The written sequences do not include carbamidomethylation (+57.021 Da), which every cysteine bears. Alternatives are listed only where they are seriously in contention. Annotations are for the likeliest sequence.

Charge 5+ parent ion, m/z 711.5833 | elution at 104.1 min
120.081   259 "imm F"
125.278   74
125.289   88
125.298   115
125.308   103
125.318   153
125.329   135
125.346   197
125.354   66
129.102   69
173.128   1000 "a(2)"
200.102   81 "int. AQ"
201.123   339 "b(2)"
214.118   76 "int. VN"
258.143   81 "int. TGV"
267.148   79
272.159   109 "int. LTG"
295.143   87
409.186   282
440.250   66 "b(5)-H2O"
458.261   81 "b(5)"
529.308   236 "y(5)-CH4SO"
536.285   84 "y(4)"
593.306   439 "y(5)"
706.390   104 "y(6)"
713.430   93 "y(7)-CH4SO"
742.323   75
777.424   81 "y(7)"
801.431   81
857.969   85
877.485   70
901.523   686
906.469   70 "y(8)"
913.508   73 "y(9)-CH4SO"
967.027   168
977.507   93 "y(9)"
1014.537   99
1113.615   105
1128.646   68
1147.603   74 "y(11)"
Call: SLTGVVNAQALTSAFSPHTKPWIGLAEALGTLM[Oxidation]R (prob. 90%)
Elemental formula: C159H257N43O47S
Monoisotopic mass: 3552.8763 Da
Mass error: +1.1 ppm
Explained intensity: 54%
Cleavages seen: 9 of 33
Protein's organism: Homo sapiens
Measured neutral mass: 3552.880 Da
Order not fixed by the main ion series: S1-L2, T3-V5, V6-I23, G24-L25, T31-R34

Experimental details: The sample originates from Homo sapiens. Burkitt lymphoma cell lysates digested; whole proteome and phosphotyrosine-enriched peptides analysed by LC-MS/MS on a Q Exactive. Experimental condition: material: Burkitt lymphoma cells; extract: phosphotyrosine enrichment; method: Q Exactive LC-MS/MS. Proteins were digested with trypsin. Fragmentation method: HCD.